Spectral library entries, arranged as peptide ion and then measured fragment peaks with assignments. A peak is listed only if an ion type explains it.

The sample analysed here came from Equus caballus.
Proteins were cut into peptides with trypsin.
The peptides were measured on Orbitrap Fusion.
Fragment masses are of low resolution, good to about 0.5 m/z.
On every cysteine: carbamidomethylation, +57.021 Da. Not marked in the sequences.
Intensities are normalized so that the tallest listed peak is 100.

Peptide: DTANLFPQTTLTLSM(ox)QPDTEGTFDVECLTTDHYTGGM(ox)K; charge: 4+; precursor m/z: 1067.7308
x = 1427.0 intensity = 12 id = y25^2+
x = 1417.5 intensity = 3 id = b13 isotope
x = 1416.7 intensity = 3 id = b13
x = 1399.6 intensity = 2 id = y12
x = 1252.2 intensity = 30 id = y33^3+
x = 1245.7 intensity = 39 id = y22^2+
x = 1203.1 intensity = 100 id = y32^3+
x = 1197.3 intensity = 21 id = y21^2+
x = 1089.5 intensity = 3 id = b10
x = 989.5 intensity = 8 id = y26^3+
x = 951.7 intensity = 16 id = y25^3+
x = 831.0 intensity = 14 id = y22^3+
x = 663.2 intensity = 4 id = b6 isotope
x = 662.3 intensity = 12 id = b6
x = 645.3 intensity = 5 id = b6-NH3
x = 644.3 intensity = 3 id = b6-H2O
x = 516.4 intensity = 2 id = b5 isotope
x = 515.2 intensity = 5 id = b5
Confidence in the match: 0.98

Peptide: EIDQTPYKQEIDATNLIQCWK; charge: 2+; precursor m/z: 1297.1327
x = 1746.6 intensity = 21 id = b15 or y14
x = 1618.8 intensity = 21 id = y13
x = 1491.7 intensity = 26 id = y12 isotope
x = 1490.7 intensity = 23 id = y12
x = 1461.6 intensity = 49 id = b12 isotope
x = 1460.6 intensity = 53 id = b12
x = 1443.6 intensity = 32 id = b12-H2O isotope
x = 1442.6 intensity = 35 id = b12-H2O
x = 1362.6 intensity = 19 id = y11 isotope
x = 1361.6 intensity = 27 id = y11
x = 1288.2 intensity = 100 id = precursor-H2O^2+
x = 1248.4 intensity = 44 id = y10
x = 1232.6 intensity = 76 id = b10 or y20^2+
x = 1176.0 intensity = 25 id = y19^2+
x = 1134.5 intensity = 37 id = y9 isotope
x = 1133.5 intensity = 86 id = y9
x = 1118.8 intensity = 100 id = y18^2+
x = 1103.3 intensity = 36 id = b9
x = 1086.3 intensity = 23 id = b9-NH3
x = 1062.3 intensity = 18 id = y8
x = 1054.7 intensity = 20 id = y17^2+
x = 1004.3 intensity = 73 id = y16^2+
x = 961.4 intensity = 34 id = y7
Confidence in the match: 0.99

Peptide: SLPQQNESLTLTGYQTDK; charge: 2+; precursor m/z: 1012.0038
x = 1469.8 intensity = 2 id = y13
x = 1226.7 intensity = 4 id = y11
x = 1194.7 intensity = 2 id = b11-NH3
x = 1140.9 intensity = 2 id = y10 isotope
x = 1139.8 intensity = 2 id = y10
x = 1026.6 intensity = 6 id = y9
x = 925.5 intensity = 4 id = y8
x = 912.2 intensity = 100 id = y16^2+
x = 812.5 intensity = 7 id = y7
x = 779.3 intensity = 2 id = b7-H2O
x = 711.4 intensity = 5 id = y6
Confidence in the match: 0.99

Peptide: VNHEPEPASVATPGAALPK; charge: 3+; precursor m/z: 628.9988
x = 826.5 intensity = 7 id = y9 isotope
x = 825.5 intensity = 22 id = y9
x = 821.7 intensity = 17 id = b17^2+
x = 755.5 intensity = 12 id = y8 isotope
x = 754.5 intensity = 27 id = y8
x = 654.4 intensity = 12 id = y7 isotope
x = 653.4 intensity = 28 id = y7
x = 623.2 intensity = 100 id = precursor-H2O^3+
x = 617.2 intensity = 84 id = b12^2+
x = 608.1 intensity = 31 id = b12-H2O^2+
x = 566.4 intensity = 38 id = b11^2+
x = 556.4 intensity = 9 id = y6
x = 530.9 intensity = 23 id = b10^2+
x = 481.4 intensity = 9 id = b9^2+ or y5-H2O
x = 244.2 intensity = 7 id = y2
Confidence in the match: 0.99

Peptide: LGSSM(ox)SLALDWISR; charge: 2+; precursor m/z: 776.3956
x = 1290.6 intensity = 14 id = b12
x = 1060.6 intensity = 36 id = y9
x = 973.6 intensity = 21 id = y8
x = 956.6 intensity = 14 id = y8-NH3
x = 876.6 intensity = 28 id = b9
x = 861.4 intensity = 36 id = y7 isotope
x = 860.5 intensity = 72 id = y7
x = 767.6 intensity = 100 id = precursor-H2O^2+
x = 763.4 intensity = 17 id = b8
x = 745.4 intensity = 25 id = b8-H2O
x = 692.4 intensity = 30 id = b7
x = 677.3 intensity = 12 id = y5 isotope
x = 676.4 intensity = 84 id = y5
x = 561.4 intensity = 32 id = y4
x = 375.3 intensity = 20 id = y3
x = 262.2 intensity = 14 id = y2
Confidence in the match: 0.99

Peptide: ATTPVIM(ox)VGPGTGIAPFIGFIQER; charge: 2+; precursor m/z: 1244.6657
x = 1907.1 intensity = 12 id = y18 isotope
x = 1906.0 intensity = 11 id = y18
x = 1760.0 intensity = 16 id = y17 isotope
x = 1758.9 intensity = 12 id = y17
x = 1741.0 intensity = 14 id = b18 isotope
x = 1740.0 intensity = 16 id = b18
x = 1660.9 intensity = 57 id = y16 isotope
x = 1659.9 intensity = 67 id = y16
x = 1603.9 intensity = 32 id = y15 isotope
x = 1602.8 intensity = 29 id = y15
x = 1448.9 intensity = 8 id = y13
x = 1383.8 intensity = 21 id = b15 isotope
x = 1382.8 intensity = 23 id = b15
x = 1364.8 intensity = 13 id = b15-H2O
x = 1348.7 intensity = 27 id = y12 isotope
x = 1347.7 intensity = 28 id = y12
x = 1312.7 intensity = 7 id = b14 isotope
x = 1311.6 intensity = 17 id = b14
x = 1294.7 intensity = 8 id = b14-H2O isotope
x = 1293.7 intensity = 13 id = b14-H2O
x = 1209.4 intensity = 7 id = y23^2+
x = 1180.7 intensity = 9 id = b13-H2O
x = 1178.6 intensity = 30 id = y10 isotope
x = 1177.7 intensity = 60 id = y10
x = 1159.0 intensity = 39 id = y22^2+
x = 1142.4 intensity = 7 id = b12 isotope
x = 1141.6 intensity = 14 id = b12
x = 1106.7 intensity = 100 id = y9
x = 1012.5 intensity = 6 id = a11
x = 1010.3 intensity = 8 id = y19^2+
x = 886.6 intensity = 9 id = b9
x = 868.4 intensity = 9 id = b9-H2O
x = 862.4 intensity = 12 id = y7
x = 829.5 intensity = 12 id = b8
x = 811.5 intensity = 9 id = b8-H2O
x = 750.5 intensity = 8 id = y6 isotope
x = 749.5 intensity = 30 id = y6
x = 565.4 intensity = 6 id = b6-H2O
x = 432.2 intensity = 8 id = y3
Confidence in the match: 0.99